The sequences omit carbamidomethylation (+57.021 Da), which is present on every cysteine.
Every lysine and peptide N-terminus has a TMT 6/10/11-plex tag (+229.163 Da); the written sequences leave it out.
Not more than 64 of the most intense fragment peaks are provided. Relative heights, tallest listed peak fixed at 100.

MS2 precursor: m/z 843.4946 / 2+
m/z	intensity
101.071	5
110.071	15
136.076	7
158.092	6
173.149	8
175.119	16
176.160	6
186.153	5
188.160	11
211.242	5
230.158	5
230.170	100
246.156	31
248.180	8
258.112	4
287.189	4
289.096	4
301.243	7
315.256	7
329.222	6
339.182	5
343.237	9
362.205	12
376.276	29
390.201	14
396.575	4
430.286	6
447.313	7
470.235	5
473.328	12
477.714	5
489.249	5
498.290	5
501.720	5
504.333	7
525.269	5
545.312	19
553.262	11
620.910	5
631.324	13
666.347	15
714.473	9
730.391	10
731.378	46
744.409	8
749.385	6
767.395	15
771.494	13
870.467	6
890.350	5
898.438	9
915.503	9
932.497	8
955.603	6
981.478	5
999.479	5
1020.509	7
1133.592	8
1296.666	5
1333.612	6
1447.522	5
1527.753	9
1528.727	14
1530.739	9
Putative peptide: LSDADLAGPLQK
Confidence: 99%
Modified residues: only the fixed ones
Elemental formula: C69[13C]8H130N16[15N]2O23
Monoisotopic mass: 1684.9765 Da
Precursor error: -1.1 ppm
Observed mass: 1684.975 Da
Fragment matches:
imm. Q 101.07
whole tag 230.17
a1 315.26
y1 376.28
b2 430.29
y2 504.33
b3 545.31
y4 714.47
b5 731.38
y5 771.49
b7 915.50
y7 955.60

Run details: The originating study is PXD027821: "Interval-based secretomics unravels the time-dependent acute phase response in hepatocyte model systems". Sample from Homo sapiens. Conditions of this sample: material: secretome (cell culture supernatant). Digest: trypsin. The instrument was Q Exactive.